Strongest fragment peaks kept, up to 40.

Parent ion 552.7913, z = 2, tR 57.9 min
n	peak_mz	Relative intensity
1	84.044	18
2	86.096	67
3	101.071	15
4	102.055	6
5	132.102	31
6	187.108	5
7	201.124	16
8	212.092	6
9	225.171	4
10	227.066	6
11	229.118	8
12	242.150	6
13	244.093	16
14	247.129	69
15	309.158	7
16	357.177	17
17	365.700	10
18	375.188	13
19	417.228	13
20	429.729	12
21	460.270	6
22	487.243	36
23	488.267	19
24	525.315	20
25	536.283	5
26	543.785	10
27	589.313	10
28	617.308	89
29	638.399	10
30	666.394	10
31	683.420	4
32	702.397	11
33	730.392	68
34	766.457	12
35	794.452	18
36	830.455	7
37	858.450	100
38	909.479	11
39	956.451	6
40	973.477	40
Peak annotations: 132.10 y(1), 247.13 y(2), 375.19 y(3), 417.23 b(3), 488.27 b(4), 617.31 b(5), 309.16 b(5)^2+, 730.39 b(6), 365.70 b(6)^2+, 858.45 b(7), 429.73 b(7)^2+, 973.48 b(8), 487.24 b(8)^2+, 229.12 y(2)-H2O, 357.18 y(3)-H2O, 666.39 b(6)-CH4SO, 794.45 b(7)-CH4SO, 909.48 b(8)-CH4SO, 956.45 b(8)-NH3, 460.27 a(4), 589.31 a(5), 702.40 a(6), 830.46 a(7), 543.79 p-H2O^2+, 242.15 IQ internal, 244.09 QD internal, 84.04 E-H2O immonium, 86.10 L/I immonium, 101.07 Q immonium, 102.06 E immonium
Shortlist:
1) RLM(+15.99)AEIQDL: 0.99
Elemental formula: C46H81N13O16S; Monoisotopic mass: 1103.5645 Da; Mass error: +3.2 ppm; Share of listed intensity explained: 90%; Backbone bonds with an ion: 6 of 8; Protein match: THO complex subunit 5 (THOC5, Q13769); Neutral mass: 1103.568 Da

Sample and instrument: The material is from Homo sapiens. Recorded for this sample: run type: fraction series; strain: SK-N-MC expressing HLA-A*02:01; material: cells; health: Ewing sarcoma; treatment: interferon gamma; dose: 100 IU/mL; time: 24 h; extract: HLA class I peptides (bb7.2 immunoprecipitation); fraction: 4. Protease treatment was omitted before the peptides were measured. MS instrument: Orbitrap Fusion | fragmentation: HCD.